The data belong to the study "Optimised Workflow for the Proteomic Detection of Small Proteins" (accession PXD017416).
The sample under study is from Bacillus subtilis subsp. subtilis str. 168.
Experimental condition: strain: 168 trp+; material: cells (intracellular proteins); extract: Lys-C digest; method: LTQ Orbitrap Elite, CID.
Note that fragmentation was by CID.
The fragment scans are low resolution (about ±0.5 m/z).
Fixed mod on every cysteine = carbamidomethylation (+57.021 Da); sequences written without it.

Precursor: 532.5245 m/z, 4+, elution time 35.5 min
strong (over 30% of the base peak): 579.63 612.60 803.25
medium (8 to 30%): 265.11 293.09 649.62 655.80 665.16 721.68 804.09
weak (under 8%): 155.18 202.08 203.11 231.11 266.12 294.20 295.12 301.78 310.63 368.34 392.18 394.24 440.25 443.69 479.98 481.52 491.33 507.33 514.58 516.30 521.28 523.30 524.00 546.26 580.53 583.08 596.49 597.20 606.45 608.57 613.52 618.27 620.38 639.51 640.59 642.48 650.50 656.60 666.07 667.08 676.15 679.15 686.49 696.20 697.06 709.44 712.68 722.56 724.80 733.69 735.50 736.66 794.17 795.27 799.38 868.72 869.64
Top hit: YEVMYIIRPNIDEESKK (confidence 0.99)
Elemental formula: C95H151N23O30S | Precursor mass error: -1.4 ppm | Explained intensity: 70% | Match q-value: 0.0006 | Protein match: Small ribosomal subunit protein bS6 (rpsF, P21468) | Residues: 4-20 | Taxon: Bacillus subtilis | Precursor neutral mass: 2126.069 Da
Matched peaks: 491.33 -> y4, 620.38 -> y5, 735.50 -> y6, 608.57 -> y10^2+, 665.16 -> y11^2+, 721.68 -> y12^2+, 803.25 -> y13^2+, 868.72 -> y14^2+, 579.63 -> y14^3+, 612.60 -> y15^3+, 293.09 -> b2, 392.18 -> b3, 523.30 -> b4, 640.59 -> b10^2+, 697.06 -> b11^2+, 265.11 -> a2, 655.80 -> y11-H2O^2+ or y16^3+, 736.66 -> y6 iso1